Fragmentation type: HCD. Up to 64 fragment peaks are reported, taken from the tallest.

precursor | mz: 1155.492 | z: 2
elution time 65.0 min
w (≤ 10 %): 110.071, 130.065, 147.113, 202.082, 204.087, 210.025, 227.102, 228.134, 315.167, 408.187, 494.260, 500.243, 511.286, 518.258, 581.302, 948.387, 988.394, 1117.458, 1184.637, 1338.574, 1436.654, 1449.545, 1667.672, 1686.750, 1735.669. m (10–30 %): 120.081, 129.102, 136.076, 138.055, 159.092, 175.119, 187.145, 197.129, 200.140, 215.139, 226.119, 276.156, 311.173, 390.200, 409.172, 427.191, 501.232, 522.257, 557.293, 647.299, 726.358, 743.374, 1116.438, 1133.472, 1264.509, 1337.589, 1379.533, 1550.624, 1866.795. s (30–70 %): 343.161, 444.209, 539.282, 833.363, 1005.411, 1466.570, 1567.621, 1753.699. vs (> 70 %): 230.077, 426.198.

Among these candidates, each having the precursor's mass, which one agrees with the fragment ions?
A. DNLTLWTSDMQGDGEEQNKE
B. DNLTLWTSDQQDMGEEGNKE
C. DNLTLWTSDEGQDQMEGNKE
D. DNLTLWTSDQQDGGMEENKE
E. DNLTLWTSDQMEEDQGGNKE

A, sequence DNLTLWTSDMQGDGEEQNKE. Count of matched b and y ions: 19 for A, 13 for B, 13 for C, 13 for D and 14 for E.

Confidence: almost certain
Matched peaks: immonium W (159.092); internal-LT-CO (187.145); internal-LT-H2O (197.129); internal-NL-CO (200.140); a2+ (202.082); internal-LT (215.139); internal-NL (228.134); b2+ (230.077); y2+ (276.156); a3+ (315.167); b3+ (343.161); y3+ (390.200); b4-H2O+ (426.198); b4+ (444.209); y4-H2O+ (500.243); y4-NH3+ (501.232); y4+ (518.258); b5-H2O+ (539.282); b5+ (557.293); y5+ (647.299); b6+ (743.374); y7+ (833.363); y8+ (948.387); y9-NH3+ (988.394); y9+ (1005.411); y10-NH3+ (1116.438); y10+ (1133.472); y11+ (1264.509); y12+ (1379.533); y13-NH3+ (1449.545); y13+ (1466.570); y14+ (1567.621); y15+ (1753.699); y16+ (1866.795)